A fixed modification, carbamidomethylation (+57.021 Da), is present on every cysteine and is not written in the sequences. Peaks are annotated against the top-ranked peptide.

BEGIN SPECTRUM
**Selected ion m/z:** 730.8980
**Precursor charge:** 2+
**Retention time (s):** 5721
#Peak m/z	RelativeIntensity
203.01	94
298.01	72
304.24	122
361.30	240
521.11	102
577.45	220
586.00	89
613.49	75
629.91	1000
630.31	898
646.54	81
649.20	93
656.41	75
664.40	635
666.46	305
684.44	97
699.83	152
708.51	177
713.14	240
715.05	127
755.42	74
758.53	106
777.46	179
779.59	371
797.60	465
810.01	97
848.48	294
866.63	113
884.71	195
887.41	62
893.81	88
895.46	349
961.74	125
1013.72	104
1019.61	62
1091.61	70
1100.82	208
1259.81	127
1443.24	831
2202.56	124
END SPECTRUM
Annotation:
y2: 304.24
y3: 361.30
y5: 577.45
b6: 613.49
y12^2+: 629.91
a7: 656.41
y6: 664.40
b7-18: 666.46
b7: 684.44
y7: 777.46
b8-18: 779.59
b8: 797.60
y8: 848.48
b9-18: 866.63
b9: 884.71
y9: 961.74
b10: 1013.72
b11: 1100.82
Call: TTPSILAISESGER
P(correct): 99%
Modified residues: none
Chemical formula: C61H105N17O24
Mass error: +20.3 ppm
Share of listed intensity explained: 54%
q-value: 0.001
Neutral mass: 1459.781 Da
Order taken from the database: P3-I5, E13-R14

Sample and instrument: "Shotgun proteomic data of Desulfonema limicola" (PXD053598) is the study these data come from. The sample comes from Desulfonema limicola str. Jadebusen. The sample: strain: Jadebusen; material: cells; extract: whole-cell urea/thiourea lysate, tryptic in-solution digest (shotgun). The digest was prepared with trypsin. Which instrument? Bruker Daltonics amaZon series. The fragment scans are low resolution (about ±0.5 m/z).